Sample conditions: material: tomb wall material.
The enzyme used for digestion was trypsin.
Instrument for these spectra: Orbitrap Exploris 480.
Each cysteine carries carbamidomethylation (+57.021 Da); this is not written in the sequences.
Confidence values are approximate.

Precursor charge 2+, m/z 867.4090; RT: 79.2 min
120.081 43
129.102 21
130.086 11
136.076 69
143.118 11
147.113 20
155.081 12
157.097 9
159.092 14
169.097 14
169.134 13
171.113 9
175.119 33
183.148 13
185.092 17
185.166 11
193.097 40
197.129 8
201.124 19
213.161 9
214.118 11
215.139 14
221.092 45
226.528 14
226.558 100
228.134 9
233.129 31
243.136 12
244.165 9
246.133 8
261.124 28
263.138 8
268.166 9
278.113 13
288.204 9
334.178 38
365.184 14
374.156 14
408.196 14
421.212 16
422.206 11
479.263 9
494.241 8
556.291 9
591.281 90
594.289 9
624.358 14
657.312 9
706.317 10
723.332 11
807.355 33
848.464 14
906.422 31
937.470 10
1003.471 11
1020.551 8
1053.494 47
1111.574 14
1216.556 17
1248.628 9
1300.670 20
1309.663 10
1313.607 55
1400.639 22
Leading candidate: GYLSPYFVTDPEAM[Oxidation]K
Confidence: 99%
Monoisotopic mass: 1732.8018 Da; Precursor error: +0.9 ppm; Explained intensity: 58%; Bond coverage: 11 of 14; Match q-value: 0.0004; Observed mass: 1732.803 Da; Residues whose order the peaks leave open: G1-Y2, P11-E12, A13-M14
Matched peaks:
120.081 43 immonium F
129.102 21 y1-H2O
130.086 11 y1-NH3
136.076 69 immonium Y
143.118 11 ?
147.113 20 y1
155.081 12 ?
157.097 9 internal SP-CO
159.092 14 ?
169.097 14 ?
169.134 13 ?
171.113 9 ?
175.119 33 ?
183.148 13 ?
185.092 17 internal SP
185.166 11 ?
193.097 40 a2
197.129 8 ?
201.124 19 internal LS
213.161 9 ?
214.118 11 ?
215.139 14 ?
221.092 45 b2
226.528 14 ?
226.558 100 ?
228.134 9 ?
233.129 31 internal PY-CO
243.136 12 ?
244.165 9 ?
246.133 8 ?
261.124 28 internal PY
263.138 8 ?
268.166 9 ?
278.113 13 ?
288.204 9 ?
334.178 38 b3
365.184 14 y3
374.156 14 ?
408.196 14 ?
421.212 16 b4
422.206 11 ?
479.263 9 ?
494.241 8 ?
556.291 9 ?
591.281 90 y5
594.289 9 ?
624.358 14 ?
657.312 9 y11^2
706.317 10 y6
723.332 11 internal PYFVTD
807.355 33 y7
848.464 14 ?
906.422 31 y8
937.470 10 ?
1003.471 11 ?
1020.551 8 ?
1053.494 47 y9
1111.574 14 ?
1216.556 17 y10
1248.628 9 ?
1300.670 20 ?
1309.663 10 ?
1313.607 55 y11
1400.639 22 y12